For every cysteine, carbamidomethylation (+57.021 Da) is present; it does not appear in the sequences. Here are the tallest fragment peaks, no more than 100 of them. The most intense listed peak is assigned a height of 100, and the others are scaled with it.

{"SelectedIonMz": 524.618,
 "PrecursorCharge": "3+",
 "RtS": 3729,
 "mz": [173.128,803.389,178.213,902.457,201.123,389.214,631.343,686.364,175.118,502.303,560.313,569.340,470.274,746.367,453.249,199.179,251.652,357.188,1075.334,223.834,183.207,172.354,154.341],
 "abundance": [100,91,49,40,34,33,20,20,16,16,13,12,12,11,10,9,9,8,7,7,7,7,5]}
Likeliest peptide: TVLNK[GG]VGDEIVDR
Reliability: secure, 99%
Not ruled out: n/a
Mods: a diglycine remnant of ubiquitin on K5; Matched intensity: 79%; Cleavages seen: 8 of 12; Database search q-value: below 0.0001; From protein: Phospholipase D2 (PLD2, O14939); Precursor neutral mass: 1570.832 Da; Order not fixed by the main ion series: T1-V2, L3-K5, V11-D12
Assigned peaks:
| m/z | ion |
|---|---|
| 173.128 | a2 |
| 803.389 | y7 |
| 902.457 | y8 |
| 201.123 | b2 |
| 389.214 | y3 |
| 631.343 | y5 |
| 686.364 | y11^2 |
| 175.118 | y1 |
| 502.303 | y4 |
| 569.340 | internal VLNK[GG] |
| 470.274 | internal LNK[GG] |
| 746.367 | y6 |
| 251.652 | y4^2 |
| 357.188 | internal NK[GG] |

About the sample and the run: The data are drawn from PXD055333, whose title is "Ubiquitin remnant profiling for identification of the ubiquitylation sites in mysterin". Source species: Homo sapiens. Recorded for this sample: strain: HEK293T; material: cells; extract: K-ε-GG ubiquitin remnant peptide enrichment. The digest was prepared with trypsin. Instrument and fragmentation method: Orbitrap Fusion Lumos, HCD.